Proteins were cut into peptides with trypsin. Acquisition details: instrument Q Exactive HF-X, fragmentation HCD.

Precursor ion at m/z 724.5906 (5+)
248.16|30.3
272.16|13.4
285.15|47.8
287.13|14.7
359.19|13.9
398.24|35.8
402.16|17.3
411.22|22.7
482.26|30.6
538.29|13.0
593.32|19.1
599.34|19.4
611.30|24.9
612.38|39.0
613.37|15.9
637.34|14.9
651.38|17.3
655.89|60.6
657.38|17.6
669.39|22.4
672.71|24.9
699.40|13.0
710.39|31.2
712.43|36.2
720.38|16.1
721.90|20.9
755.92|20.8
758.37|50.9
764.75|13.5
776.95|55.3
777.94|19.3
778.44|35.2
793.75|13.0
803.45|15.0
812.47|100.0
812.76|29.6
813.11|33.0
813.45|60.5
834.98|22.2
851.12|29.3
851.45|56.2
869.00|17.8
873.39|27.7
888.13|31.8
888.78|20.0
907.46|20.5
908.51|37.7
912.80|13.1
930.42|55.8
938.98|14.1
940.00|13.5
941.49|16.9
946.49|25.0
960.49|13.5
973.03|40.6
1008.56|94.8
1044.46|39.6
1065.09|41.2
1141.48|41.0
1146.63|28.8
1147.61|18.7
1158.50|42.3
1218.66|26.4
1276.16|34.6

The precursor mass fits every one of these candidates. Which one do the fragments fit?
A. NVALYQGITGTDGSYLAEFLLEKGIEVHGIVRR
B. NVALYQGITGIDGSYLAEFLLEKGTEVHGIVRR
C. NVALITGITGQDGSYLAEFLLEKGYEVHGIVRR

NVALITGITGQDGSYLAEFLLEKGYEVHGIVRR, candidate C. b and y ions that find a matching peak: 2 for A, 2 for B and 24 for C.

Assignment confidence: 0.99
Peak assignments: y10^2 593.32; y11^2 657.38; y12^2 721.90; y13^2 778.44; y14^2 834.98; y15^2 908.51; y16^2 973.03; y17^2 1008.56; y17^3 672.71; y18^2 1065.09; y18^3 710.39; y19^2 1146.63; y19^3 764.75; y20^3 793.75; y21^2 1218.66; y21^3 812.76; y22^2 1276.16; y22^3 851.12; y24^3 912.80; y25^3 946.49; b3 285.15; b4 398.24; b6 612.38; b7 669.39; b7-H2O 651.38; int ITG 272.16; int TGQ 287.13; int TGQD 402.16; y22^3 iso1 851.45
Another precursor seems to contribute: KQEIIKVTEQLIEAINNGDFEAYTK [z=4] - y2 248.16; y3 411.22; y4 482.26; y5 611.30; y6 758.37; y7 873.39; y8 930.42; y9 1044.46; y10 1158.50